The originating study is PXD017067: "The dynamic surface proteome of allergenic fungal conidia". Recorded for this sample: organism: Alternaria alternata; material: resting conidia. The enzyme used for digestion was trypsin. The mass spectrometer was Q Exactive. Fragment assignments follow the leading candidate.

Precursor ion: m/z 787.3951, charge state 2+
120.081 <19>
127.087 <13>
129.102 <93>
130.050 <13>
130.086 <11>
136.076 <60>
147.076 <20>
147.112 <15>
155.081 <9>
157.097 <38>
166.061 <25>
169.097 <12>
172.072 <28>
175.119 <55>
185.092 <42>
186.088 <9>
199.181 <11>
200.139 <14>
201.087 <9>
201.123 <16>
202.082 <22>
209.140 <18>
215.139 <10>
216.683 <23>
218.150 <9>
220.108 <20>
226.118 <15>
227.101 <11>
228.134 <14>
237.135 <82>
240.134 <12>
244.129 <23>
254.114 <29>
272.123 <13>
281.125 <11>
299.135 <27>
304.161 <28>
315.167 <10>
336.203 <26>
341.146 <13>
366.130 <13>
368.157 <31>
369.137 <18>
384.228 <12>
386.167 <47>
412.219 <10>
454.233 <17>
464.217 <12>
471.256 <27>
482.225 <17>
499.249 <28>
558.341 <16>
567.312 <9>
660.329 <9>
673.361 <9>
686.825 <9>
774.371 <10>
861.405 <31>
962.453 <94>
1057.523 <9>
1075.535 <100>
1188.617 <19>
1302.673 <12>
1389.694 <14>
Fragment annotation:
| m/z | ion |
|---|---|
| 175.119 | y1 +R |
| 304.161 | y2 +E |
| 660.329 | y5 +NLE |
| 774.371 | y6 +N |
| 861.405 | y7 +S |
| 962.453 | y8 +T |
| 1075.535 | y9 +I |
| 1188.617 | y10 +I |
| 1302.673 | y11 +N |
| 1389.694 | y12 +S |
| 185.092 | b2 +SP |
| 272.123 | b3 +S |
| 386.167 | b4 +N |
| 499.249 | b5 +I |
| 1057.523 | y9-H2O |
| 254.114 | b3-H2O |
| 368.157 | b4-H2O |
| 369.137 | b4-NH3 |
| 482.225 | b5-NH3 |
| 157.097 | a2 |
| 244.129 | a3 |
| 471.256 | a5 |
| 200.139 | int. NI-CO |
| 202.082 | int. SN |
| 215.139 | int. IT |
| 228.134 | int. NI |
| 281.125 | int. PSN-H2O |
| 299.135 | int. PSN |
| 315.167 | int. SNI |
| 412.219 | int. PSNI |
Shortlist: {"SPSNIITSNNLEER": 0.99}
PTMs: none | Theoretical neutral mass: 1572.7744 Da | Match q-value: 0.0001 | Precursor neutral mass: 1572.776 Da | Order taken from the database: S1-P2, N10-E12